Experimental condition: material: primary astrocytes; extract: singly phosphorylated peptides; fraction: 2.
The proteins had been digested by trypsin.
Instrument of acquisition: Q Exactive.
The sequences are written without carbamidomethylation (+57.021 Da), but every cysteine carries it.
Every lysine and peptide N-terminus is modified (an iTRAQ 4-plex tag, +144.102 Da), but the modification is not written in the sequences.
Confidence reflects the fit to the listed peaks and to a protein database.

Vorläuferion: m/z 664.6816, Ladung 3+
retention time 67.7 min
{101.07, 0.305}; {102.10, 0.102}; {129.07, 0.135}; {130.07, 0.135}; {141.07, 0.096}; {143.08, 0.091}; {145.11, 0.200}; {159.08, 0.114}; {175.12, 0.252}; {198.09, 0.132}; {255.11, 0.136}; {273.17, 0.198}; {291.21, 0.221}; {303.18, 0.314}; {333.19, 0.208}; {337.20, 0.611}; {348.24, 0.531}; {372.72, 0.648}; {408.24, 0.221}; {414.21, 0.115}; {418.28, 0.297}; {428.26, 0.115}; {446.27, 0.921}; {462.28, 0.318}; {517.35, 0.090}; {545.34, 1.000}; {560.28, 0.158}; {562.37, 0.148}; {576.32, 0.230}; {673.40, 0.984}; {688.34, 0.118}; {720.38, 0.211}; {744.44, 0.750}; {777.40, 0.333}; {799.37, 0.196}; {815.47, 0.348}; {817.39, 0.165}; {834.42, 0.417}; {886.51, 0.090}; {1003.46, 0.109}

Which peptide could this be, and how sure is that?
TSIVQAAAGGGTGGGSNNGK
Est. probability: 0.99

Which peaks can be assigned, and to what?
mz,ion
101.07,immonium Q
129.07,int AG
141.07,int GT-H2O
143.08,int AA
145.11,cleaved tag
159.08,int GT
291.21,y1
333.19,b2
348.24,y2
418.28,a3
428.26,b3-H2O
446.27,b3
462.28,y3
517.35,a4
545.34,b4
576.32,y4
673.40,b5
720.38,y6
744.44,b6
777.40,y7
815.47,b7
817.39,y8-NH3
834.42,y8
886.51,b8